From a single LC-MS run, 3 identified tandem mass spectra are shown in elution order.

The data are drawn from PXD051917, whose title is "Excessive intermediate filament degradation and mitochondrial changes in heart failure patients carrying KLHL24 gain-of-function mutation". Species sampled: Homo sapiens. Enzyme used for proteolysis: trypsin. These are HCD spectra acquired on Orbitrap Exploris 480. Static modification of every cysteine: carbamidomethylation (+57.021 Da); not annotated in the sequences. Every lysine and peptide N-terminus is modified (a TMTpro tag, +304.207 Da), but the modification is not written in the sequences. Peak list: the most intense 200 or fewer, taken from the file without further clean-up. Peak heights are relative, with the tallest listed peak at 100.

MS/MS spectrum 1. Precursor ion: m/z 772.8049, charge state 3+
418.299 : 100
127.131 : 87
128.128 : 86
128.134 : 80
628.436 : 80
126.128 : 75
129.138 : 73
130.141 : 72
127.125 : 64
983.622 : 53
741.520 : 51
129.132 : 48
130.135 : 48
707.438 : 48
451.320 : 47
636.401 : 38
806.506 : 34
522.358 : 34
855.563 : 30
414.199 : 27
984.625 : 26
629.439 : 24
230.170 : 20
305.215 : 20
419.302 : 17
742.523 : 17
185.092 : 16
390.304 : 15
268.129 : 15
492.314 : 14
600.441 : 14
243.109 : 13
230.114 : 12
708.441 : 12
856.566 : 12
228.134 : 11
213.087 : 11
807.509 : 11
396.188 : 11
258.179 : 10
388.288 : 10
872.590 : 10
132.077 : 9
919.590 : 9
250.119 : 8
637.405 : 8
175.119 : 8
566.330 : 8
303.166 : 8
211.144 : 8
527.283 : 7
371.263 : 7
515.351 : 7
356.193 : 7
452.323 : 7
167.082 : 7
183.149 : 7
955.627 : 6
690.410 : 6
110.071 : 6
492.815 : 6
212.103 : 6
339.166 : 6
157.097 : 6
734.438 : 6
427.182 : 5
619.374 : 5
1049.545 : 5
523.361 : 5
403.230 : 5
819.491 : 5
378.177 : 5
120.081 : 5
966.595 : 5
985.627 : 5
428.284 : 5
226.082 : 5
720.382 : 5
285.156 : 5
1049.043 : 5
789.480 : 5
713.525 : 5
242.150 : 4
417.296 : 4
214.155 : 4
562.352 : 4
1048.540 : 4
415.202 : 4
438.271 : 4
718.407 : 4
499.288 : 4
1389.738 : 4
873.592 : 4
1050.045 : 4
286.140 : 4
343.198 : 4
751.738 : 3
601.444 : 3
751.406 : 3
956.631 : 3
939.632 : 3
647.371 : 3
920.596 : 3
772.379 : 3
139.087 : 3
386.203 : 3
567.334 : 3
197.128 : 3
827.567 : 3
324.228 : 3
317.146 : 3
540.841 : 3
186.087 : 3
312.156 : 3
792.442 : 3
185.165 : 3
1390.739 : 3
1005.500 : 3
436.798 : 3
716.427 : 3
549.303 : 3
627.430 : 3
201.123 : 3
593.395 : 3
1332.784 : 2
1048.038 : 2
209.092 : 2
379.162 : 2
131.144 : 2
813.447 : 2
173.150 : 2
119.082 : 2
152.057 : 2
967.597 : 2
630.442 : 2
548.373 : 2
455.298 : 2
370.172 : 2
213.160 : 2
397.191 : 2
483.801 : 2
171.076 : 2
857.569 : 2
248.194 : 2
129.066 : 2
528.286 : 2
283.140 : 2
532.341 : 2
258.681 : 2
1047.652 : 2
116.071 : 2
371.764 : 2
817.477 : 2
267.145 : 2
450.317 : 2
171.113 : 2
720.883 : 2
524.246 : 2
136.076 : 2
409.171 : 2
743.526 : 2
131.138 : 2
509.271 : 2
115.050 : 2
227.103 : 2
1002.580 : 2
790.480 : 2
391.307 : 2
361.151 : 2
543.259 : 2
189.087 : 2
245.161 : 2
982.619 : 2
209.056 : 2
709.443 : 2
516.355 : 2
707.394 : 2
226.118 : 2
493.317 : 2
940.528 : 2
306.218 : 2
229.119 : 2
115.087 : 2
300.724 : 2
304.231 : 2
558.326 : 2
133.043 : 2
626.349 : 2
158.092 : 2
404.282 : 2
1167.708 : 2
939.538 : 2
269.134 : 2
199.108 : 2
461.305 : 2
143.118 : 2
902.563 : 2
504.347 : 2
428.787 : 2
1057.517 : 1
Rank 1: LPILNQPSTQIVANAK with an M+1 precursor
Match probability: 99%
Calculated monoisotopic mass: 2314.3870 Da
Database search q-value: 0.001
Taxon: Homo sapiens
What each peak is: 126.128 = tag reporter, 127.125 = tag reporter, 127.131 = tag reporter, 128.128 = tag reporter, 128.134 = tag reporter, 129.132 = tag reporter, 129.138 = tag reporter, 130.135 = tag reporter, 130.141 = tag reporter, 131.138 = tag reporter, 131.144 = tag reporter, 143.118 = internal VA-CO, 157.097 = internal PS-CO, 158.092 = internal AN-CO, 167.082 = internal PS-H2O, 171.076 = internal ST-H2O, 171.113 = internal VA, 183.149 = internal PI-CO, 185.092 = internal PS, 185.165 = internal IV-CO, 186.087 = internal AN, 189.087 = internal ST, 211.144 = internal PI, 212.103 = internal TQ-H2O, 213.160 = internal IV, 214.155 = internal QI-CO, 226.118 = internal QP, 228.134 = internal LN, 230.114 = internal TQ, 242.150 = internal QI, 243.109 = internal NQ, 268.129 = internal PST-H2O, 269.134 = internal PST-H2O isotope, 285.156 = internal VAN, 286.140 = internal PST, 305.215 = cleaved tag, 306.218 = cleaved tag isotope, 317.146 = internal STQ, 324.228 = internal PIL, 343.198 = internal TQI, 356.193 = internal LNQ, 390.304 = a1, 391.307 = a1 isotope, 414.199 = internal QPST, 415.202 = internal QPST isotope, 418.299 = b1, 419.302 = b1 isotope, 438.271 = internal PILN, 451.320 = y1, 452.323 = y1 isotope, 504.347 = y2-H2O, 515.351 = b2, 516.355 = b2 isotope, 522.358 = y2, 523.361 = y2 isotope, 527.283 = internal PSTQI, 528.286 = internal PSTQI isotope, 566.330 = internal PILNQ, 567.334 = internal PILNQ isotope, 600.441 = a3, 601.444 = a3 isotope, 619.374 = y3-NH3, 626.349 = internal PSTQIV, 628.436 = b3, 629.439 = b3 isotope, 630.442 = b3 2nd isotope, 636.401 = y3, 637.405 = y3 isotope, 690.410 = y4-NH3, 707.438 = y4, 708.441 = y4 isotope, 709.443 = y4 2nd isotope, 713.525 = a4, 741.520 = b4, 742.523 = b4 isotope, 743.526 = b4 2nd isotope, 789.480 = y5-NH3, 790.480 = y5-NH3 isotope, 806.506 = y5, 807.509 = y5 isotope, 827.567 = a5, 855.563 = b5, 856.566 = b5 isotope, 857.569 = b5 2nd isotope, 902.563 = y6-NH3, 919.590 = y6, 920.596 = y6 isotope, 955.627 = a6, 956.631 = a6 isotope, 966.595 = b6-NH3, 967.597 = b6-NH3 isotope, 983.622 = b6, 984.625 = b6 isotope, 985.627 = b6 2nd isotope, 1047.652 = y7, 1167.708 = b8, 1332.784 = y10

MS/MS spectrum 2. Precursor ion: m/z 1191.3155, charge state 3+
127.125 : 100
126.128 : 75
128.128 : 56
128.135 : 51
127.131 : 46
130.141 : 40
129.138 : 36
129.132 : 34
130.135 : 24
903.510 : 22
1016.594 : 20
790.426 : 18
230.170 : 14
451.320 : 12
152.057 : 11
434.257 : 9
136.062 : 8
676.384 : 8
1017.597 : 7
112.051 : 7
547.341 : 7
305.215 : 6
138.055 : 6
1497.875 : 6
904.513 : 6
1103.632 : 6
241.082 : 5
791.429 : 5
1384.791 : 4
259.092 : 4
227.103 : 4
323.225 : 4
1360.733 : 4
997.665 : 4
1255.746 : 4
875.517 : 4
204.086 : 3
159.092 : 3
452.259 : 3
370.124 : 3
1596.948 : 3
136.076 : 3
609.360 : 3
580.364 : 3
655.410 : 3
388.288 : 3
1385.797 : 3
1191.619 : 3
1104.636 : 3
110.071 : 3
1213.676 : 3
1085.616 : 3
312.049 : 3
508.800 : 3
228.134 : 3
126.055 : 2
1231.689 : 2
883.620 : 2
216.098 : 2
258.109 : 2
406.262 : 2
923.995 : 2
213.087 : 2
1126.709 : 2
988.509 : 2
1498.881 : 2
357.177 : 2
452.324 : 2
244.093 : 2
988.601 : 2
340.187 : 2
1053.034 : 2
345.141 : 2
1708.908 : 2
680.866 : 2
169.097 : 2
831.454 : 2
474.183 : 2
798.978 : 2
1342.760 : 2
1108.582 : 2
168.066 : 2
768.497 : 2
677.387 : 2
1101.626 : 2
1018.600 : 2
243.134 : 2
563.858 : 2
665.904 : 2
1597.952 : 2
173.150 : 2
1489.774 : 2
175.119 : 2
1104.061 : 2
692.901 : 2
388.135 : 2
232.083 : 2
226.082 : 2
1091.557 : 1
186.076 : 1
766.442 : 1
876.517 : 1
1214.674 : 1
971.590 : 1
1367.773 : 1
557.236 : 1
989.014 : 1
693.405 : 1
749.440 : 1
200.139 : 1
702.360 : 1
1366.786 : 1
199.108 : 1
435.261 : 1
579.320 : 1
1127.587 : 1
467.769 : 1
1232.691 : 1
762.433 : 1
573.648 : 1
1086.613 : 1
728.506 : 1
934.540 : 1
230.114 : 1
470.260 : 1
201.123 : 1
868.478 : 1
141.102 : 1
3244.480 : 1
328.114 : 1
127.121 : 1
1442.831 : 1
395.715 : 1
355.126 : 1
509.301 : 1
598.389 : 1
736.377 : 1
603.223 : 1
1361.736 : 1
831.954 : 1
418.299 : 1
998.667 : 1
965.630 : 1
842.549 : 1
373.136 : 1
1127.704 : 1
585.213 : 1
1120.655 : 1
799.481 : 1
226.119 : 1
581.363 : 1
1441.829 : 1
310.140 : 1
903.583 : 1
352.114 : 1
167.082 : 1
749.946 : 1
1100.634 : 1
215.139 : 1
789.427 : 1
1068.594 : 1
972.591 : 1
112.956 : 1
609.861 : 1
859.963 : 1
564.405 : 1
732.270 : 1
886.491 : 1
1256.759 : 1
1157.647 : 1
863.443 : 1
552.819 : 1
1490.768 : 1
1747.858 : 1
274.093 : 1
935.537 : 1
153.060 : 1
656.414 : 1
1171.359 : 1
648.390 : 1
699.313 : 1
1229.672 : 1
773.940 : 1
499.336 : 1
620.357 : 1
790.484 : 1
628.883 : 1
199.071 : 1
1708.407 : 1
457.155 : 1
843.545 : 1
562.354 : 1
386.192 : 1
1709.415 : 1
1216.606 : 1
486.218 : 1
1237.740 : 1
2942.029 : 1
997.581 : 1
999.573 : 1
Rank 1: ELENLLSQEEEENIVLEEENKK with an M+1 precursor
Match probability: 98%
Calculated monoisotopic mass: 3569.9134 Da
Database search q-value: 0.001
Taxon: Homo sapiens
What each peak is: 126.128 = tag reporter, 127.121 = tag reporter, 127.125 = tag reporter, 127.131 = tag reporter, 128.128 = tag reporter, 128.135 = tag reporter, 129.132 = tag reporter, 129.138 = tag reporter, 130.135 = tag reporter, 130.141 = tag reporter, 200.139 = internal NL-CO, 201.123 = internal LS, 215.139 = internal LE-CO, 216.098 = internal SQ, 226.082 = internal EN-H2O, 228.134 = internal NL, 230.114 = internal QE-CO, 241.082 = internal EE-H2O, 243.134 = internal LE, 244.093 = internal EN, 258.109 = internal QE, 259.092 = internal EE, 305.215 = cleaved tag, 345.141 = internal SQE, 355.126 = internal EEN-H2O, 357.177 = internal LEN, 370.124 = internal EEE-H2O, 373.136 = internal EEN, 388.135 = internal EEE, 406.262 = a1, 434.257 = b1, 435.261 = b1 isotope, 451.320 = y1, 452.324 = y1 isotope, 470.260 = internal LENL, 474.183 = internal SQEE, 486.218 = internal EENI, 499.336 = y3²⁺, 547.341 = b2, 563.858 = y4²⁺, 648.390 = a3, 676.384 = b3, 677.387 = b3 isotope, 692.901 = y6²⁺, 693.405 = y6²⁺ isotope, 749.440 = y7²⁺, 749.946 = y7²⁺ isotope, 762.433 = a4, 790.426 = b4, 791.429 = b4 isotope, 798.978 = y8²⁺, 799.481 = y8²⁺ isotope, 875.517 = a5, 876.517 = a5 isotope, 883.620 = y2, 886.491 = b5-NH3, 903.510 = b5, 904.513 = b5 isotope, 988.601 = a6, 997.665 = y3, 998.667 = y3 isotope, 999.573 = b6-NH3, 1016.594 = b6, 1017.597 = b6 isotope, 1018.600 = b6 2nd isotope, 1085.616 = b7-H2O, 1086.613 = b7-H2O isotope, 1103.632 = b7, 1104.636 = b7 isotope, 1126.709 = y4, 1127.704 = y4 isotope, 1213.676 = b8-H2O, 1214.674 = b8-H2O isotope, 1231.689 = b8, 1232.691 = b8 isotope, 1237.740 = y5-H2O, 1255.746 = y5, 1256.759 = y5 isotope, 1360.733 = b9, 1361.736 = b9 isotope, 1366.786 = y6-H2O, 1367.773 = y6-NH3, 1384.791 = y6, 1385.797 = y6 isotope, 1489.774 = b10, 1490.768 = b10 isotope, 1497.875 = y7, 1498.881 = y7 isotope, 1596.948 = y8, 1597.952 = y8 isotope, 1747.858 = b12

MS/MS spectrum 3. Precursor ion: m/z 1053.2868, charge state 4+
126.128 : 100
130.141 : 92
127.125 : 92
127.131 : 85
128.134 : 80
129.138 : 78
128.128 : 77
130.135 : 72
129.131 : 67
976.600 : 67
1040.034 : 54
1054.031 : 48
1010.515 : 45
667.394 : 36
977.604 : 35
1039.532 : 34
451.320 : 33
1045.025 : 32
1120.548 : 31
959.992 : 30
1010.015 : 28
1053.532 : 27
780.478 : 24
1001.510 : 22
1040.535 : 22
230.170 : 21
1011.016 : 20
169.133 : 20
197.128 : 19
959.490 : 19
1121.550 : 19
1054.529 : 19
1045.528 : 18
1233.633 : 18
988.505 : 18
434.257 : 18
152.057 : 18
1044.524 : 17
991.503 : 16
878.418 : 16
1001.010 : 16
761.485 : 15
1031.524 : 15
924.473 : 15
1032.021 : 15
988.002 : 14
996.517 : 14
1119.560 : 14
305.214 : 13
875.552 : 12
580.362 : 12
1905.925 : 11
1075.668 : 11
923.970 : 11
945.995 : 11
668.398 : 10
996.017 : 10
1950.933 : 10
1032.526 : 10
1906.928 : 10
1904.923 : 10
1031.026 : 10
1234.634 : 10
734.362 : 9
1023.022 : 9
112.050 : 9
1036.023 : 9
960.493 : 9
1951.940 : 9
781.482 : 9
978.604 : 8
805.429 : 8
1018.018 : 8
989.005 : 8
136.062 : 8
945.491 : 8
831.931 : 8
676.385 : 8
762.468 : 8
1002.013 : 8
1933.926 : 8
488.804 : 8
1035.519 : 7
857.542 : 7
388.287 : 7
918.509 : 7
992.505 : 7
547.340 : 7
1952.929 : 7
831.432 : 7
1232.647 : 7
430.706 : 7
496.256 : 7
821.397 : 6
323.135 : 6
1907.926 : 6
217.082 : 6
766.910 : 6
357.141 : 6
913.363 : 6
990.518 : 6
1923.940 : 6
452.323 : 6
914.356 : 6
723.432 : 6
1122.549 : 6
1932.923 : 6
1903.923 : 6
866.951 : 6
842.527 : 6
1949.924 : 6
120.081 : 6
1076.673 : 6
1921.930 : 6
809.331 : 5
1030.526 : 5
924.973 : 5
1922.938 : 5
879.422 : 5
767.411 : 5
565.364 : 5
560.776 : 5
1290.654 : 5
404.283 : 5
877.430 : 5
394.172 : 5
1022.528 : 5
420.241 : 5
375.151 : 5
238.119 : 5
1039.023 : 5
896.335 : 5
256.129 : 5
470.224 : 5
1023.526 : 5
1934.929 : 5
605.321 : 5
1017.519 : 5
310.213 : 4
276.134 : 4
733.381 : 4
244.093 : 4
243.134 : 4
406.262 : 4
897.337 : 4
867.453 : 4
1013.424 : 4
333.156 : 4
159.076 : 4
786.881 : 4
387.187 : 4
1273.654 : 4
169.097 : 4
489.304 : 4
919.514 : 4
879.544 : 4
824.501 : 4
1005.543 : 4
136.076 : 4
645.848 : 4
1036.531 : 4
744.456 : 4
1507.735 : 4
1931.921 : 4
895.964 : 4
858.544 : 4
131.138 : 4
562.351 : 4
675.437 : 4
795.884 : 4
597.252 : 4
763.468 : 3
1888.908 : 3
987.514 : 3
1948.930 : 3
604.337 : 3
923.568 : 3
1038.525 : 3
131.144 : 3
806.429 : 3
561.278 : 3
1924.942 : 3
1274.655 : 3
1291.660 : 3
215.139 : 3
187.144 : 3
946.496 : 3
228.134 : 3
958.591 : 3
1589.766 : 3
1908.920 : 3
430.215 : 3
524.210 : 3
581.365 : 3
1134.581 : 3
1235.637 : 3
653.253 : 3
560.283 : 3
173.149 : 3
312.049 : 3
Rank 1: N(deam)GQESGLEIGTDTIQFGAPASNGNENEVVPVLSEK
Match probability: 90%
Calculated monoisotopic mass: 4209.1210 Da
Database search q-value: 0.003
Taxon: Homo sapiens
What each peak is: 120.081 = immonium F, 126.128 = tag reporter, 127.125 = tag reporter, 127.131 = tag reporter, 128.128 = tag reporter, 128.134 = tag reporter, 129.131 = tag reporter, 129.138 = tag reporter, 130.135 = tag reporter, 130.141 = tag reporter, 131.138 = tag reporter, 131.144 = tag reporter, 238.119 = internal PAS-H2O, 256.129 = internal PAS, 276.134 = internal FGA, 305.214 = cleaved tag, 310.213 = internal PVL, 333.156 = internal QFG, 375.151 = internal GTDT, 387.187 = internal ESGL, 420.241 = b1, 451.320 = y1, 452.323 = y1 isotope, 488.804 = y6²⁺, 489.304 = y6²⁺ isotope, 562.351 = y2-H2O, 580.362 = y2, 581.365 = y2 isotope, 605.321 = b3, 667.394 = y3, 668.398 = y3 isotope, 734.362 = b4, 762.468 = y4-H2O, 763.468 = y4-H2O isotope, 780.478 = y4, 781.482 = y4 isotope, 821.397 = b5, 878.418 = b6, 879.422 = b6 isotope, 879.544 = y5, 958.591 = y6-H2O, 976.600 = y6, 977.604 = y6 isotope, 978.604 = y6 2nd isotope, 991.503 = b7, 992.505 = b7 isotope, 1075.668 = y7, 1076.673 = y7 isotope, 1120.548 = b8, 1121.550 = b8 isotope, 1122.549 = b8 2nd isotope, 1233.633 = b9, 1234.634 = b9 isotope, 1235.637 = b9 2nd isotope, 1290.654 = b10, 1291.660 = b10 isotope, 1589.766 = b13-H2O